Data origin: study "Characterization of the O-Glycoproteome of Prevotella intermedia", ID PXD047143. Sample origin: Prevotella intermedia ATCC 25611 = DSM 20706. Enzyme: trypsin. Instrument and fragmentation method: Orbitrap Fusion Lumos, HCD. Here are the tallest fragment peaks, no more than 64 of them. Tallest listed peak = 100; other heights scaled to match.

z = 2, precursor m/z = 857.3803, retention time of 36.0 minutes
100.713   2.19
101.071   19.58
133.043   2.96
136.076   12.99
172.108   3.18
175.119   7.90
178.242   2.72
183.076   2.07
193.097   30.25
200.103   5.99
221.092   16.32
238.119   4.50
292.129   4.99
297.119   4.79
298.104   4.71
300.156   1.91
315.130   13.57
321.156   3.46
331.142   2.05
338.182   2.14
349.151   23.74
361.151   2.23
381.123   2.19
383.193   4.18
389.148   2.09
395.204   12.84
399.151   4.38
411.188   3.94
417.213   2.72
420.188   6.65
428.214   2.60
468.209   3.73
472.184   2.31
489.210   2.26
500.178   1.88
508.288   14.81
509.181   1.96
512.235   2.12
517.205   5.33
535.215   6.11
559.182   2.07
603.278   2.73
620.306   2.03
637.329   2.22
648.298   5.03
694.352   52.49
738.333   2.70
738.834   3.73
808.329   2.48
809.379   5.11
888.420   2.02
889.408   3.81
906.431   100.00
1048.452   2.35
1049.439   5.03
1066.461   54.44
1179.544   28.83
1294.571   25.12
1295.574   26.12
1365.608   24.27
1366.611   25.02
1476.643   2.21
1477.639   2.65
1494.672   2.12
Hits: {"GYQADLC[Carbamidomethyl]PDGEIGYR": "99%"}
Molecular formula: C73H108N20O26S | Monoisotopic mass: 1712.7464 Da | Precursor error: -0.2 ppm | Matched intensity: 91% | Precursor neutral mass: 1712.746 Da | Order not shown by the fragments: G1-Y2
Peaks accounted for: 101.071: Imm-Q | 133.043: Imm-C(cam) | 136.076: Imm-Y | 172.108: int QA-CO | 175.119: y1 | 193.097: a2 | 200.103: int QA | 221.092: b2 | 292.129: int YQ | 300.156: int ADL | 315.130: int QAD | 321.156: a3 | 331.142: b3-H2O | 338.182: y2 | 349.151: b3 | 389.148: int DLC[Carbamidomethyl] | 395.204: y3 | 399.151: int PDGE | 420.188: b4 | 428.214: int QADL | 508.288: y4 | 512.235: int PDGEI | 517.205: b5-H2O | 535.215: b5 | 620.306: y5-NH3 | 637.329: y5 | 648.298: b6 | 694.352: y6 | 738.333: y13-H2O(2+) | 738.834: y13-H2O(2+)+i | 808.329: b7 | 809.379: y7 | 888.420: y8-H2O | 889.408: y8-NH3 | 906.431: y8 | 1048.452: y9-H2O | 1049.439: y9-NH3 | 1066.461: y9 | 1179.544: y10 | 1294.571: y11 | 1295.574: y11+i | 1365.608: y12 | 1366.611: y12+i | 1476.643: y13-NH3 | 1477.639: y13-NH3+i